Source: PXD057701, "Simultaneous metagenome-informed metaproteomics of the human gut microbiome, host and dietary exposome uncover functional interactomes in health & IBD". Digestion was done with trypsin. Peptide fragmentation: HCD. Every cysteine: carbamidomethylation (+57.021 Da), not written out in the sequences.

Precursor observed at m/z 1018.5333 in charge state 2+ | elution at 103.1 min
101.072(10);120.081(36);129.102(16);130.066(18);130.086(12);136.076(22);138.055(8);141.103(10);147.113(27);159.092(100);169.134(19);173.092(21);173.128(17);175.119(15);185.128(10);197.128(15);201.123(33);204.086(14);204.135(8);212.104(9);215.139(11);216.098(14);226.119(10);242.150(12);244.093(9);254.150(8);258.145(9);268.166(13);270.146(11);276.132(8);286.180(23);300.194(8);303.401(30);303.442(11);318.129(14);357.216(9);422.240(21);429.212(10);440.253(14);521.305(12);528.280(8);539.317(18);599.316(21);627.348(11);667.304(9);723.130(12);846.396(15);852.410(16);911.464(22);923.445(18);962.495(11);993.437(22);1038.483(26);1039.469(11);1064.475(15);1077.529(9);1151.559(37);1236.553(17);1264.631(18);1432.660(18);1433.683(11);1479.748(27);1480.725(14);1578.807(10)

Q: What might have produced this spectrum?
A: TAIATVSQILDASEDVFQK - confident

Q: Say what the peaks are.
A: 101.072 = Q immonium | 120.081 = F immonium | 129.102 = y1-H2O | 130.086 = y1-NH3 | 147.113 = y1 | 173.092 = b2 | 258.145 = y2-NH3 | 268.166 = b3-H2O | 286.180 = b3 | 357.216 = b4 | 422.240 = y3 | 440.253 = b5-H2O | 521.305 = y4 | 539.317 = b6-H2O | 852.410 = y7 | 923.445 = y8 | 1038.483 = y9 | 1151.559 = y10 | 1264.631 = y11 | 1479.748 = y13 | 1578.807 = y14